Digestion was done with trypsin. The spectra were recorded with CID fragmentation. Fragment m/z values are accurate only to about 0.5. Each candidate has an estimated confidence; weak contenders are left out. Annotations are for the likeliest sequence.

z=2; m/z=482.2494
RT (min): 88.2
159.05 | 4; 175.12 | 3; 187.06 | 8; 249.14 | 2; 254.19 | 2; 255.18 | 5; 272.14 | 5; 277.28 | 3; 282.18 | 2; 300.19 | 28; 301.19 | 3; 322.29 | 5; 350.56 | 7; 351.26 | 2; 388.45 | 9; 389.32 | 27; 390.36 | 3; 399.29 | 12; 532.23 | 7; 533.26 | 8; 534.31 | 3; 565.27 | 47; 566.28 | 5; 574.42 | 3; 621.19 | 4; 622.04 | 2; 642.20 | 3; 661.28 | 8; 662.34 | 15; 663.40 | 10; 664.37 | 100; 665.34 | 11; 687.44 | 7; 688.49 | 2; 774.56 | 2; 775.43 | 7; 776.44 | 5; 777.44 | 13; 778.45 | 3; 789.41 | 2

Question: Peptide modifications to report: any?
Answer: No modification to report.

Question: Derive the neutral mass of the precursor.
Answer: That works out to 962.484 Da: (m/z − 1.00728) × 2.

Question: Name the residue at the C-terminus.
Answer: Arginine [R].

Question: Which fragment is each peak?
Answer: y1 = 175.12; y2 = 322.29; y4 = 565.27; y5 = 664.37; y6 = 777.44; y6^2+ = 389.32; b2 = 187.06; b3 = 300.19; b4 = 399.29; b6 = 642.20; b7 = 789.41; b3-H2O = 282.18; a2 = 159.05; a3 = 272.14; y4 isotope = 566.28; y5 isotope = 665.34; y6 isotope = 778.45

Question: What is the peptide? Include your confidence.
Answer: {"DAIVDQFR": 0.99}

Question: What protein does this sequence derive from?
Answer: N6-adenine-specific DNA methylase (AZI85_03075, A0A150WKH1, Bdellovibrio bacteriovorus), residues 114 to 121 (not unique: other genes encoding it, 3).

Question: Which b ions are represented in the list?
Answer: b2, b3, b4, b6 and b7.